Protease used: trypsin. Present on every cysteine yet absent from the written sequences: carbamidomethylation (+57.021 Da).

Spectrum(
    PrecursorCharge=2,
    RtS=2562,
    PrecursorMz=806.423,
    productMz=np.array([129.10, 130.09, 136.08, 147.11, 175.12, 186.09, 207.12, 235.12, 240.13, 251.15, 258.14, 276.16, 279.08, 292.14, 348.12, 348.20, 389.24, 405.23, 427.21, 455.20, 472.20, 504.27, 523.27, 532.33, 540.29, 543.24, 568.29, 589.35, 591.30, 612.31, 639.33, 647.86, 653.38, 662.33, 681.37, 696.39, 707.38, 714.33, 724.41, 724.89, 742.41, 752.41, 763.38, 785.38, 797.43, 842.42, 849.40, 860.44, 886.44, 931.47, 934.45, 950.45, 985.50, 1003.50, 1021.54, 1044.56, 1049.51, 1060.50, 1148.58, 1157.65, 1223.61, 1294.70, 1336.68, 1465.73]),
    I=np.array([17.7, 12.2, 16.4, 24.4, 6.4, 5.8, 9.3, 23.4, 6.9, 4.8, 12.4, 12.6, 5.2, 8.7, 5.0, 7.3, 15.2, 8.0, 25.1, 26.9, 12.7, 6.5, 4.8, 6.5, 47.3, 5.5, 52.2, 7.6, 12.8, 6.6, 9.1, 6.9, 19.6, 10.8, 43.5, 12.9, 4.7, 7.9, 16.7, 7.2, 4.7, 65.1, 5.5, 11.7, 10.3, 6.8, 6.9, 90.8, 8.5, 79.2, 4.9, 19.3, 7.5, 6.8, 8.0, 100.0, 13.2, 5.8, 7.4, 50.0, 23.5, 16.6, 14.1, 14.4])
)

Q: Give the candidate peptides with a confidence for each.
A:
1. YGPHLLAPTASDLEK 99%

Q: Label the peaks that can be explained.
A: 1044.56 = y(10); 860.44 = y(8); 931.47 = y(9); 752.41 = b(7); 568.29 = b(5); 1157.65 = y(11); 540.29 = a(5); 681.37 = b(6); 455.20 = b(4); 427.21 = a(4); 147.11 = y(1); 1223.61 = b(12); 235.12 = int. PH; 653.38 = a(6); 129.10 = y(1)-H2O; 724.41 = a(7); 1294.70 = y(12); 136.08 = imm(Y); 389.24 = y(3); 1465.73 = b(14); 1336.68 = b(13); 696.39 = y(13)++; 591.30 = y(5); 472.20 = int. PTASD; 276.16 = y(2); 258.14 = y(2)-H2O; 130.09 = y(1)-NH3; 662.33 = y(6); 797.43 = parent-H2O++; 207.12 = int. PH-CO; 292.14 = int. GPH; 405.23 = int. GPHL; 1021.54 = b(10); 348.20 = int. PHL; 724.89 = y(14)++; 647.86 = y(12)++; 842.42 = y(8)-H2O; 612.31 = b(12)++; 532.33 = int. PHLLA; 504.27 = y(4); 763.38 = y(7); 251.15 = int. HL